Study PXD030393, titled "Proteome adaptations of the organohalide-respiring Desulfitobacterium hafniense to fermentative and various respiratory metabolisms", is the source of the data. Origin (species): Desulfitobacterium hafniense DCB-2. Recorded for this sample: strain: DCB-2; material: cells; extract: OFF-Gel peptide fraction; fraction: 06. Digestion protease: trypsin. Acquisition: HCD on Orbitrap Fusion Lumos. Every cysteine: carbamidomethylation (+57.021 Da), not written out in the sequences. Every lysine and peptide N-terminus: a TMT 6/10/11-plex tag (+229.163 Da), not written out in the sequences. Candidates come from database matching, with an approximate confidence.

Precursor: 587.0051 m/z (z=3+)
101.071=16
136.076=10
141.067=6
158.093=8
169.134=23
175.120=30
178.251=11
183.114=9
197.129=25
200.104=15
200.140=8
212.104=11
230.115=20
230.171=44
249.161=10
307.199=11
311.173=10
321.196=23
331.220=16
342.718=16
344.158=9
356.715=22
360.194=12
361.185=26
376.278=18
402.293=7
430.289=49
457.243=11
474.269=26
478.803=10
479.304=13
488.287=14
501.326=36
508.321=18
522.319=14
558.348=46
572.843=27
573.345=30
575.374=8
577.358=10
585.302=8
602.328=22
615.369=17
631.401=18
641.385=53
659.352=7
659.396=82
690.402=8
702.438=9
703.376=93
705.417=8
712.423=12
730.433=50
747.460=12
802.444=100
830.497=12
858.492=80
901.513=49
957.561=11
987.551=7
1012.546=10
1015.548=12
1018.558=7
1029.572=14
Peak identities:
  175.120 y1 +R
  361.185 y3 +GE
  474.269 y4 +L
  602.328 y5 +Q
  703.376 y6 +T
  802.444 y7 +V
  901.513 y8 +V
  1029.572 y9 +Q
  331.220 b1 +T
  430.289 b2 +V
  501.326 b3 +A
  558.348 b4 +G
  659.396 b5 +T
  730.433 b6 +A
  858.492 b7 +Q
  957.561 b8 +V
  158.093 y1-NH3
  344.158 y3-NH3
  457.243 y4-NH3
  585.302 y5-NH3
  1012.546 y9-NH3
  641.385 b5-H2O
  712.423 b6-H2O
  402.293 a2
  631.401 a5
  702.438 a6
  830.497 a7
  200.104 int. AQ
  212.104 int. TQ-H2O
  230.115 int. TQ
  101.071 imm(Q)
  230.171 cleaved tag
Leading candidate: TVAGTAQVVTQLGER
Certainty: 99%
Other candidates: none in contention
PTMs: only the fixed ones
Matched intensity: 70%
Backbone bonds with an ion: 13 of 14
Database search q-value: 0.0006
Measured neutral mass: 1757.993 Da